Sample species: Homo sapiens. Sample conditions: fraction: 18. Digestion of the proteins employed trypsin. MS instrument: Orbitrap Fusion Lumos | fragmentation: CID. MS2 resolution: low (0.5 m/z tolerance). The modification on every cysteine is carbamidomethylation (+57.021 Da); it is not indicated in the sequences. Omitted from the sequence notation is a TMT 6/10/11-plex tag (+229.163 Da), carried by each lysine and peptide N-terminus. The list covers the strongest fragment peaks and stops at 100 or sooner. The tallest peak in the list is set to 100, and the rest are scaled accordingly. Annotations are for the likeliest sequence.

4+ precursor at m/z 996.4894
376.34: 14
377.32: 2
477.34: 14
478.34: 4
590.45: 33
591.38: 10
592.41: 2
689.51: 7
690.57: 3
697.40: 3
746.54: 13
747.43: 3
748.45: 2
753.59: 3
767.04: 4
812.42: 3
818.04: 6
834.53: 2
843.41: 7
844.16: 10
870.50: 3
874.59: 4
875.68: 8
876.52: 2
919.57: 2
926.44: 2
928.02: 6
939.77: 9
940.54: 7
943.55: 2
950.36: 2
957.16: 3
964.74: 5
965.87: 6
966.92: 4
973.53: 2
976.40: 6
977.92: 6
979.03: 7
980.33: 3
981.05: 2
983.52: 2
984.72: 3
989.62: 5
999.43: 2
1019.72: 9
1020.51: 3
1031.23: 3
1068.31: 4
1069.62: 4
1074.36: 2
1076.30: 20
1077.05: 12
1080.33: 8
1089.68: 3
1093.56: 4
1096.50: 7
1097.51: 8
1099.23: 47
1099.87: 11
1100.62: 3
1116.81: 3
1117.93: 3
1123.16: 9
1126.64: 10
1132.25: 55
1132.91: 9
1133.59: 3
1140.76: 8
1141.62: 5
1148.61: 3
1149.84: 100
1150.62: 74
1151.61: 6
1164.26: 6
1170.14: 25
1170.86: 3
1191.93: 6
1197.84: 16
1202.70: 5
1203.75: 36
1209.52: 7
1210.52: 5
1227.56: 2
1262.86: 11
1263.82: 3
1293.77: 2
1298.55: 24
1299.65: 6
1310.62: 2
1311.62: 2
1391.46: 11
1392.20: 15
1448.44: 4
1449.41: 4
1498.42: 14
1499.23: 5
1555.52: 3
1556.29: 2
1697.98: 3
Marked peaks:
| m/z | ion |
|---|---|
| 376.34 | y1 |
| 377.32 | y1 13C |
| 477.34 | y2 |
| 478.34 | y2 13C |
| 590.45 | y3 |
| 591.38 | y3 13C |
| 689.51 | y4 |
| 690.57 | y4 13C |
| 746.54 | y5 |
| 747.43 | y5 13C |
| 874.59 | y6 |
| 875.68 | b12^2 |
| 939.77 | b13^2 |
| 973.53 | y15^2 |
| 989.62 | y7 |
| 1019.72 | b14^2 |
| 1076.30 | b15^2 |
| 1123.16 | y24^3 |
| 1148.61 | b9 |
| 1149.84 | b16^2 |
| 1197.84 | b17^2 |
| 1202.70 | y9 |
| 1262.86 | b18^2 |
| 1298.55 | b19^2 |
| 1391.46 | b20^2 |
Leading candidate: SAGDGTDWEKEDQCLM(ox)PEAWNVDQGVITK
Assignment confidence: 99%
Monoisotopic mass: 3981.9333 Da
Share of listed intensity explained: 37%
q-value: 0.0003